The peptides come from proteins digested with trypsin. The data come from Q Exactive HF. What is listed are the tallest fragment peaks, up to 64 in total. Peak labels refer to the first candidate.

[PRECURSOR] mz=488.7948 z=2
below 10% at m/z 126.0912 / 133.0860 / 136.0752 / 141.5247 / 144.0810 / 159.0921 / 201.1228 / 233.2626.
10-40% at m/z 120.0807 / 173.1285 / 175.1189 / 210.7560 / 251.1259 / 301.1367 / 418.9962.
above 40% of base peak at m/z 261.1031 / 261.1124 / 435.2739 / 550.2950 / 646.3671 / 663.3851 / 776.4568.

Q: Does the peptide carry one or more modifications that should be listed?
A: No modifications to list.

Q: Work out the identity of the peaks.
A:
- y1 +R, 175.1189
- y3 +LF, 435.2739
- y4 +D, 550.2950
- y5 +L, 663.3851
- y6 +L, 776.4568
- b2 +SL, 201.1228
- y5-NH3, 646.3671
- a2, 173.1285
- imm(F), 120.0807

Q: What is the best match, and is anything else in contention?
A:
1. SLLLDLFR (very strong, 99%)

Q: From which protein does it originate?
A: Ribosome production factor 2 homolog (CHLRE_03g197000v5, A8IWU0), residues 175 to 182.

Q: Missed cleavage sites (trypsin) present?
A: None present.

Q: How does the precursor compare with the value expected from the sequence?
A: Against the calculated m/z of 488.7949, the error is -0.3 ppm.